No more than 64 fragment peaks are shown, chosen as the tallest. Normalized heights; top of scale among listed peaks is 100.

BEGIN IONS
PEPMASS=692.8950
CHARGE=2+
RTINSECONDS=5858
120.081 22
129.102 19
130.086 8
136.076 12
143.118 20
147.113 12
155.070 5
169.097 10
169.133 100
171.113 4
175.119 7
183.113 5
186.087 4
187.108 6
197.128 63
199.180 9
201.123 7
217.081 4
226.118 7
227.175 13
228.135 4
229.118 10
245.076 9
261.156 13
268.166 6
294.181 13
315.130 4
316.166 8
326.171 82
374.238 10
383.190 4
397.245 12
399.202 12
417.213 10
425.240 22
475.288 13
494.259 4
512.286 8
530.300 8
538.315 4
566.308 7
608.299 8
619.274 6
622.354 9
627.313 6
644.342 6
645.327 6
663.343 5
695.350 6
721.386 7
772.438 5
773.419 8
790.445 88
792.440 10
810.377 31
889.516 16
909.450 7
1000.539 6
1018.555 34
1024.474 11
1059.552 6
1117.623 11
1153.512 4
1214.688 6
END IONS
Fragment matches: 120.081 (immonium F), 129.102 (y1-H2O), 130.086 (y1-NH3), 143.118 (a2), 147.113 (y1), 171.113 (b2), 261.156 (y2), 268.166 (b3), 316.166 (internal PAF), 326.171 (internal PVE), 374.238 (y3), 417.213 (internal PAFT), 425.240 (internal PVEV), 475.288 (y4), 530.300 (internal PAFTL), 622.354 (y5), 644.342 (internal PAFTLN), 772.438 (y7-H2O), 773.419 (y7-NH3), 790.445 (y7), 889.516 (y8), 1000.539 (y9-H2O), 1018.555 (y9), 1117.623 (y10), 1214.688 (y11)
Proposed sequence: GIPVEVPAFTLNK
Match confidence: 0.99
Error: -0.5 ppm
Matched intensity: 50%
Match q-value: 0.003
Neutral mass: 1383.775 Da
Cleavage: one end was not made by the enzyme
Residues whose order the peaks leave open: G1-I2, P7-A8

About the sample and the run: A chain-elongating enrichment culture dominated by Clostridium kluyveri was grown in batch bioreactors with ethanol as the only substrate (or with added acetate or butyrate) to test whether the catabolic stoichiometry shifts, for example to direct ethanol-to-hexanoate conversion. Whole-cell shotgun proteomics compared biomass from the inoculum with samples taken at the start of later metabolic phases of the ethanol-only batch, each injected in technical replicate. Sample details: organism: Clostridium kluyveri-dominated enrichment culture; material: cell pellet; medium: mineral medium. Digested with trypsin. Acquisition details: instrument Q Exactive, fragmentation HCD.